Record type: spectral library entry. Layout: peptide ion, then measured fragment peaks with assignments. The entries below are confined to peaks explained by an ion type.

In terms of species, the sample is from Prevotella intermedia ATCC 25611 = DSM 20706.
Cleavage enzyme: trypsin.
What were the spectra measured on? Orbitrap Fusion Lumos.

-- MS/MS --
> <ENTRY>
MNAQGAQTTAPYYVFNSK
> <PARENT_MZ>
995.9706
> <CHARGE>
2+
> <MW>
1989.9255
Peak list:
129.102, 0.08 = y1-H2O
136.076, 0.04 = immonium Y
147.113, 0.05 = y1
186.087, 0.14 = int(NA)
200.103, 0.08 = int(AQ)
216.135, 0.05 = y2-H2O
233.129, 0.10 = int(PY-CO)
234.145, 0.16 = y2
246.091, 0.53 = b2
257.125, 0.17 = int(AQG)
261.124, 0.14 = int(PY)
262.120, 0.05 = int(FN)
263.139, 0.05 = int(YV)
300.102, 0.05 = b3-NH3
314.146, 0.10 = int(NAQ)
317.128, 0.48 = b3
328.161, 0.05 = int(AQGA)
331.162, 0.05 = y3-NH3
348.188, 0.25 = y3
385.184, 0.05 = int(QGAQ)
417.191, 0.04 = a4
424.187, 0.41 = int(PYY)
428.159, 0.09 = b4-NH3
445.186, 0.11 = b4
478.228, 0.07 = y4-NH3
485.182, 0.12 = b5-NH3
495.257, 0.74 = y4
502.209, 0.05 = b5
523.256, 0.18 = int(PYYV)
556.218, 0.14 = b6-NH3
573.246, 0.09 = b6
594.326, 0.34 = y5
670.326, 0.09 = int(PYYVF)
684.278, 0.06 = b7-NH3
757.389, 0.29 = y6
1000.484, 0.09 = y8-NH3
1017.505, 1.00 = y8
1088.539, 0.29 = y9
1189.590, 0.21 = y10
1290.635, 0.31 = y11
1400.686, 0.08 = y12-H2O
1401.672, 0.14 = y12-NH3
1418.695, 0.11 = y12
1546.755, 0.17 = y14
Estimated confidence: near certain

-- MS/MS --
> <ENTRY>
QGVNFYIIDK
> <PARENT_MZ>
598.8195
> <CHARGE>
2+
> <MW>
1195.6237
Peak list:
86.096, 0.16 = immonium L/I
101.071, 0.14 = a1
120.081, 0.06 = immonium F
129.102, 0.25 = y1-H2O
130.086, 0.13 = y1-NH3
136.076, 0.13 = immonium Y
147.113, 0.40 = y1
158.092, 0.05 = a2
168.077, 0.14 = b2-H2O
169.061, 0.10 = b2-NH3
186.087, 0.26 = b2
214.118, 0.09 = int(VN)
229.118, 0.04 = int(ID)
234.124, 0.09 = int(NF-CO)
244.129, 0.12 = y2-H2O
245.113, 0.05 = y2-NH3
262.119, 0.08 = int(NF)
262.140, 0.96 = y2
267.145, 0.07 = b3-H2O
268.129, 0.22 = b3-NH3
277.155, 0.08 = int(YI)
285.156, 0.21 = b3
311.139, 0.09 = int(FY)
342.202, 0.04 = int(IID)
357.214, 0.05 = y3-H2O
361.188, 0.04 = int(VNF)
375.224, 0.76 = y3
381.188, 0.07 = b4-H2O
382.172, 0.29 = b4-NH3
424.224, 0.10 = int(FYI)
425.182, 0.21 = int(NFY)
488.308, 0.48 = y4
528.257, 0.15 = b5-H2O
529.241, 0.54 = b5-NH3
538.266, 0.12 = int(NFYI)
589.814, 1.00 = precursor-H2O^2+
651.371, 0.58 = y5
691.320, 0.37 = b6-H2O
798.439, 0.46 = y6
804.404, 0.37 = b7-H2O
895.457, 0.13 = y7-NH3
912.482, 0.50 = y7
917.487, 0.14 = b8-H2O
1011.550, 0.13 = y8
1032.514, 0.17 = b9-H2O
1068.572, 0.18 = y9
Estimated confidence: near certain

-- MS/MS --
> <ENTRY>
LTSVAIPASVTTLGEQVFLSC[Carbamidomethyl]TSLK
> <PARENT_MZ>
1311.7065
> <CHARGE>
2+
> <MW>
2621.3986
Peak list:
187.108, 0.10 = int(SV)
215.139, 0.14 = b2
256.130, 0.12 = int(PAS)
258.145, 0.33 = int(SVA)
270.145, 0.10 = int(TSV-H2O)
284.161, 0.20 = b3-H2O
284.196, 0.10 = int(VAI)
288.155, 0.10 = int(TSV)
353.219, 0.21 = int(AIPA)
355.198, 0.27 = int(PASV)
359.193, 0.52 = int(TSVA)
381.251, 0.09 = int(VAIP)
383.229, 0.30 = b4-H2O
401.239, 0.13 = b4
444.282, 0.37 = a5
448.276, 0.12 = y4
454.267, 1.00 = b5-H2O
456.249, 0.11 = int(PASVT)
472.278, 0.56 = b5
567.350, 0.24 = b6-H2O
608.308, 0.28 = y5
695.341, 0.46 = y6
808.423, 0.40 = y7
955.492, 0.64 = y8
1019.537, 0.13 = y19^2+
1054.553, 0.29 = y9
1182.619, 0.18 = y10
1368.684, 0.94 = y12
1481.774, 0.23 = y13
1482.772, 0.24 = y13 iso1
1582.811, 0.26 = y14
1683.857, 0.43 = y15
1782.937, 0.16 = y16
Estimated confidence: near certain

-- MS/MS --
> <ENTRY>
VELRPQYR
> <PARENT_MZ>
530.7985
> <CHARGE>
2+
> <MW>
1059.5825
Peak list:
84.045, 0.03 = immonium E-H2O
86.097, 0.11 = immonium L/I
102.055, 0.03 = immonium E
112.088, 0.06 = immonium R-NH3
136.077, 0.05 = immonium Y
158.094, 0.04 = y1-NH3
175.120, 0.23 = y1
201.125, 0.20 = a2
226.120, 0.03 = int(PQ)
229.120, 0.22 = b2
282.153, 0.03 = y4^2+
321.159, 0.03 = y2-NH3
416.747, 1.00 = y6^2+
498.308, 0.10 = b4
522.293, 0.09 = precursor-NH3^2+
546.274, 0.03 = y4-NH3
563.299, 0.41 = y4
702.375, 0.08 = y5-NH3
719.400, 0.31 = y5
723.422, 0.06 = b6
815.459, 0.23 = y6-NH3
858.490, 0.08 = a7
886.485, 0.07 = b7
944.503, 0.12 = y7-NH3
Estimated confidence: near certain

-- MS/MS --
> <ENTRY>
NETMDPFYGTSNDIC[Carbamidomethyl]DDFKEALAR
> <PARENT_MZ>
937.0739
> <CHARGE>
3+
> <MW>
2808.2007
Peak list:
120.081, 0.21 = immonium F
136.076, 0.14 = immonium Y
175.119, 0.22 = y1
185.092, 0.14 = int(DP-CO)
213.087, 0.20 = int(DP)
217.133, 0.36 = int(PF-CO)
245.128, 0.31 = int(PF)
246.156, 0.18 = y2
359.240, 0.13 = y3
408.192, 0.12 = int(PFY)
430.278, 0.35 = y4
559.320, 0.41 = y5
612.789, 0.12 = y10^2+
613.290, 0.16 = y10^2+ iso1
669.331, 0.13 = y11^2+
687.415, 0.24 = y6
726.844, 0.11 = y12^2+
834.484, 0.60 = y7
949.511, 0.37 = y8
1064.538, 0.41 = y9
1206.551, 0.07 = y10-H2O
1207.545, 0.09 = y10-NH3
1224.568, 1.00 = y10
1337.654, 0.37 = y11
1452.678, 0.24 = y12
1566.720, 0.11 = y13
Estimated confidence: near certain